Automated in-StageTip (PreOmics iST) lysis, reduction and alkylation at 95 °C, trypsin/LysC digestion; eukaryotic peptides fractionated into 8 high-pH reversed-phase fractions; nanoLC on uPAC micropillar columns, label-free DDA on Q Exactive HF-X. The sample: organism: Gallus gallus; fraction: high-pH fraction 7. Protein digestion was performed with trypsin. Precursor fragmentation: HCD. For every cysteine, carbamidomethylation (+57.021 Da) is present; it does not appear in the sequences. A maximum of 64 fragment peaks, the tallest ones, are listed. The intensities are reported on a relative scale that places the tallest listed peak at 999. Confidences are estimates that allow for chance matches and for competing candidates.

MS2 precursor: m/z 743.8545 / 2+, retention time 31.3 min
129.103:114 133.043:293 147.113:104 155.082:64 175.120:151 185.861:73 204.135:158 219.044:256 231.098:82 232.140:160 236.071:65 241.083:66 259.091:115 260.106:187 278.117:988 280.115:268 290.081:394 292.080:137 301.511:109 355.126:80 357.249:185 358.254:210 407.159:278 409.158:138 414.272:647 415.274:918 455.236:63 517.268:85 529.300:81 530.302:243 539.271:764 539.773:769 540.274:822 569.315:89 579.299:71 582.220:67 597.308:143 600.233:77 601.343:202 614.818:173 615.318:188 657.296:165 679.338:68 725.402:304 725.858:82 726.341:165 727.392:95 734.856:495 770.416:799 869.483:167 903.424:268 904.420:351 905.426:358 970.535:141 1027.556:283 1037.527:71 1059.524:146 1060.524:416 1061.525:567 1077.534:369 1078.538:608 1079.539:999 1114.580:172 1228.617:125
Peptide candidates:
- EENSGTVPRPSEGK (0.90)
Chemical formula: C60H99N19O25
Monoisotopic mass: 1485.7059 Da
Protein match: Coilin (COIL, A0A8V1APB5)
Protein positions: 167-180
Organism: Gallus gallus
Measured neutral mass: 1485.694 Da
Peak labels:
- 129.103: y1-H2O
- 147.113: y1
- 204.135: y2
- 231.098: a2
- 241.083: b2-H2O
- 259.091: b2
- 355.126: b3-H2O
- 517.268: y5
- 600.233: b6-H2O
- 614.818: y12^2+
- 615.318: y12^2+ isotope
- 679.338: y13^2+
- 734.856: p-H2O^2+
- 770.416: y7
- 869.483: y8
- 970.535: y9
- 1027.556: y10
- 1114.580: y11
- 1228.617: y12